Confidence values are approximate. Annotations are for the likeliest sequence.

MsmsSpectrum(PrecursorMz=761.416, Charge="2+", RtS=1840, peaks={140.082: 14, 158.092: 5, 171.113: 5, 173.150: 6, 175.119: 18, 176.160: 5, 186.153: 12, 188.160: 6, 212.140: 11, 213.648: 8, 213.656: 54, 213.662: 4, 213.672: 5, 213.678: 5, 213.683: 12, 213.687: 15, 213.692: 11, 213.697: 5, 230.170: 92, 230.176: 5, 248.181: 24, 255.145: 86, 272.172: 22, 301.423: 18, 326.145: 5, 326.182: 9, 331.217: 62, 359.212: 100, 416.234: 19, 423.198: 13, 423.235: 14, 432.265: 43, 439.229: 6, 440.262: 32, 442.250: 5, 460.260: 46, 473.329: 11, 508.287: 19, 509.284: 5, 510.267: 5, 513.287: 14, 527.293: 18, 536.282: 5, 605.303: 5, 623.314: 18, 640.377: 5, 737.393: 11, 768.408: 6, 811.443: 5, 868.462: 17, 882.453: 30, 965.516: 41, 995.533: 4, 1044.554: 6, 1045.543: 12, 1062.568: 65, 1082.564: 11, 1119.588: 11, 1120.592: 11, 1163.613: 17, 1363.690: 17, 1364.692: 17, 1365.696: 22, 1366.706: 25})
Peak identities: y1 at 175.12; y2 at 272.17; y4 at 440.26; y5 at 527.29; y6 at 640.38; y8 at 811.44; y9 at 868.46; y10 at 965.52; y11 at 1062.57; y12 at 1163.61; b1 at 359.21; b2 at 460.26; b6 at 768.41; b7 at 882.45; b8 at 995.53; b9 at 1082.56; y1-NH3 at 158.09; y2-NH3 at 255.15; y3-NH3 at 326.18; y4-NH3 at 423.24; y5-H2O at 509.28; y5-NH3 at 510.27; y7-NH3 at 737.39; y11-H2O at 1044.55; y11-NH3 at 1045.54; b2-H2O at 442.25; a1 at 331.22; a2 at 432.27; int. PGGN at 326.15; int. PPGGN at 423.20; int. PGGNL at 439.23; int. PPGGNL at 536.28; intact tag at 230.17
What it could be:
1. (+229.16)-ETPPGGNLSPAPR (confidence 99%)
Mods: a TMT 6/10/11-plex tag on the N-terminus; Molecular formula: C63[13C]4H109N18[15N]O21; Matched intensity: 66%; From protein: Protein PRRC2A (Prrc2a, Q7TSC1); Protein positions: 994-1006; Organism: Mus musculus; Order taken from the database: P10-A11

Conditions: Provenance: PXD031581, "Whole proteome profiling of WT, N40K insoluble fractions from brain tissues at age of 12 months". The biological source of the sample is Mus musculus. Protease used: trypsin. Spectra were acquired by HCD fragmentation; the instrument was Q Exactive HF.